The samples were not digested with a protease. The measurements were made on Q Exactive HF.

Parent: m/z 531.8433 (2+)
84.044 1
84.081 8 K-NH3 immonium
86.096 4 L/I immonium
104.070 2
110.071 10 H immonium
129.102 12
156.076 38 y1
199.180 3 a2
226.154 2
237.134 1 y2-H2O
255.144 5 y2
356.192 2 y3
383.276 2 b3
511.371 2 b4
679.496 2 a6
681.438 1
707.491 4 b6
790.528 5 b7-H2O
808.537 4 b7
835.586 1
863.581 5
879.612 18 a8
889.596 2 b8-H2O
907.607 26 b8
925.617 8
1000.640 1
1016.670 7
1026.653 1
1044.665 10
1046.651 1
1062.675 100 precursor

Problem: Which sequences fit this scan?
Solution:
1. IIRKPVTVH (prob. 99%)

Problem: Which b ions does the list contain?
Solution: b3, b4, b6, b7 and b8.

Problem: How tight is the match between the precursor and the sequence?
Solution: The calculated m/z comes out at 531.8428, for an error of +1.0 ppm.

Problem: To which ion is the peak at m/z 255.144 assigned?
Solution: At m/z 255.144: y2, corresponding to the last 2 residues (VH), charge 1+.

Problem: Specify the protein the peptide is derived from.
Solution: Large ribosomal subunit protein eL19 (RPL19, P84098, Homo sapiens), residues 50 to 58.